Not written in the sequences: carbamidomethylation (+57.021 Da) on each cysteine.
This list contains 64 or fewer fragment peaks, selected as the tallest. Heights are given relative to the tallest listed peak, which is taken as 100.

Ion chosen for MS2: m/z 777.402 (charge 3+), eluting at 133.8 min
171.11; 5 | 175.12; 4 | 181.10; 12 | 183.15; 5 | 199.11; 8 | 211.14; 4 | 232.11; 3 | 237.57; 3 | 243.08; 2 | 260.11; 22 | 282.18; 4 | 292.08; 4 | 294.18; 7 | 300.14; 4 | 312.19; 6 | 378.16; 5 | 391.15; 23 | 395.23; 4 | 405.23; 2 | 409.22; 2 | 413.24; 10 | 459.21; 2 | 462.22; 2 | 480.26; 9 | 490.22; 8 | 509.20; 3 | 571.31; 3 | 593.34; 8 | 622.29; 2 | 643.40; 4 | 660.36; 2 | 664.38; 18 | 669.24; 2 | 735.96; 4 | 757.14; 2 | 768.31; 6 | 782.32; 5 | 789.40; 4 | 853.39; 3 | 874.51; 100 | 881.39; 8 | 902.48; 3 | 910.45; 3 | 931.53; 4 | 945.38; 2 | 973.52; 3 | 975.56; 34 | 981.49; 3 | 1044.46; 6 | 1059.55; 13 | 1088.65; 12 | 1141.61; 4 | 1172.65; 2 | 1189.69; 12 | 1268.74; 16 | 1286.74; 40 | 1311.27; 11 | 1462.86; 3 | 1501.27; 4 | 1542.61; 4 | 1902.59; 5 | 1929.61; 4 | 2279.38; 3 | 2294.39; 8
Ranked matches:
- VCMVYDLYPTLTPLAIAYAR: very high, 99%
Formula: C108H168N24O29S2; Measured neutral mass: 2329.184 Da; Residues the ladder does not order: V1-C2, Y5-D6, P13-L14, Y18-A19
Peak annotations:
m/z 171.11: PT-CO internal
m/z 175.12: y1
m/z 181.10: PT-H2O internal
m/z 183.15: PL-CO internal
m/z 199.11: PT internal
m/z 211.14: PL internal
m/z 232.11: a2
m/z 260.11: b2
m/z 282.18: PLA internal
m/z 292.08: CM internal
m/z 294.18: PTL-H2O internal
m/z 312.19: PTL internal
m/z 378.16: VYD internal
m/z 391.15: b3
m/z 409.22: y3
m/z 413.24: PTLT internal
m/z 462.22: a4
m/z 480.26: y4
m/z 490.22: b4
m/z 593.34: y5
m/z 664.38: y6
m/z 768.31: b6
m/z 853.39: a7
m/z 874.51: y8
m/z 881.39: b7
m/z 975.56: y9
m/z 1044.46: b8
m/z 1088.65: y10
m/z 1189.69: y11
m/z 1268.74: y12-H2O
m/z 1286.74: y12

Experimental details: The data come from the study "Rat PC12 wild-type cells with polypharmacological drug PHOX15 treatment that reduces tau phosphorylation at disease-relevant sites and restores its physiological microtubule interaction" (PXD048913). The sample under study is from Rattus norvegicus. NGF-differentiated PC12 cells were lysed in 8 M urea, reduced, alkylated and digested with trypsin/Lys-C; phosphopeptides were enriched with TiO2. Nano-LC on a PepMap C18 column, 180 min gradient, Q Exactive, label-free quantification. Proteins were proteolysed with trypsin. Mass spectrometer used: Q Exactive.